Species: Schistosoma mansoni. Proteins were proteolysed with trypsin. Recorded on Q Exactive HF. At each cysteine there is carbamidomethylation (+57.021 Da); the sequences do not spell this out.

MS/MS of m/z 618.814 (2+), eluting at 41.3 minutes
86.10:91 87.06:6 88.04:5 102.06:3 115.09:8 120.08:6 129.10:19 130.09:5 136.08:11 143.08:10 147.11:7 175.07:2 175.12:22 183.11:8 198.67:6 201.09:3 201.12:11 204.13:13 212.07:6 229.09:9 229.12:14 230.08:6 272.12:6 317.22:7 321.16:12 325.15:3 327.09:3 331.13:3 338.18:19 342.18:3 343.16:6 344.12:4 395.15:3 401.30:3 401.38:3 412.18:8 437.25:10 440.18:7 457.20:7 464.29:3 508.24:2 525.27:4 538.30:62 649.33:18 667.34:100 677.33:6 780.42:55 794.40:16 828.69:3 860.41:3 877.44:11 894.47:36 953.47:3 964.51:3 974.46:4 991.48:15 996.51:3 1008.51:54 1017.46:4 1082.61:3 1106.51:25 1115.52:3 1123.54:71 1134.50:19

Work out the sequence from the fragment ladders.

The precursor at m/z 618.814, charge 2+, has a neutral mass of 1235.613 Da.

y series, reading in from the C-terminus, initial value water plus a proton (19.018):
y1 175.12: +156.10 = R
y2 338.18: +163.06 = Y
y3 437.25: +99.07 = V
y4 538.30: +101.05 = T
y5 667.34: +129.04 = E
y6 780.42: +113.08 = L/I
y7 894.47: +114.05 = N
y8 1008.51: +114.04 = N
y9 1123.54: +115.03 = D
Going from the last y ion to the whole peptide (MH+): 113.08 = L/I

From a start of one proton (1.007), the b ions read from the N-terminal end:
b2 229.12: +228.11 = a gap that may be D + L/I, or E + V, or M + P (this step gives no order)
b3 343.16: +114.04 = N
b4 457.20: +114.04 = N

The spectrum matches IDNNLETVYR, whose calculated mass is 1235.615 Da. The masses do not tell L from I, so that choice is not read from the ladders.

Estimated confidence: firm
Marked peaks: [(86.10, "imm L/I"), (87.06, "imm N"), (88.04, "imm D"), (102.06, "imm E"), (136.08, "imm Y"), (175.12, "y(1)"), (201.12, "a(2)"), (229.09, "internal-NN"), (229.12, "b(2)"), (230.08, "internal-DN"), (321.16, "y(2)-NH3"), (325.15, "b(3)-H2O"), (338.18, "y(2)"), (342.18, "internal-NNL"), (343.16, "b(3)"), (344.12, "internal-DNN"), (437.25, "y(3)"), (440.18, "b(4)-NH3"), (457.20, "b(4)"), (538.30, "y(4)"), (649.33, "y(5)-H2O"), (667.34, "y(5)"), (780.42, "y(6)"), (877.44, "y(7)-NH3"), (894.47, "y(7)"), (991.48, "y(8)-NH3"), (1008.51, "y(8)"), (1106.51, "y(9)-NH3"), (1123.54, "y(9)")]
Another precursor seems to contribute: AAEAVSQDFIGK/2 at m/z 618.32, with b(2) 143.08, y(1) 147.11, y(2) 204.13, b(3) 272.12, y(3) 317.22, y(4) 464.29, y(7) 794.40, y(9) 964.51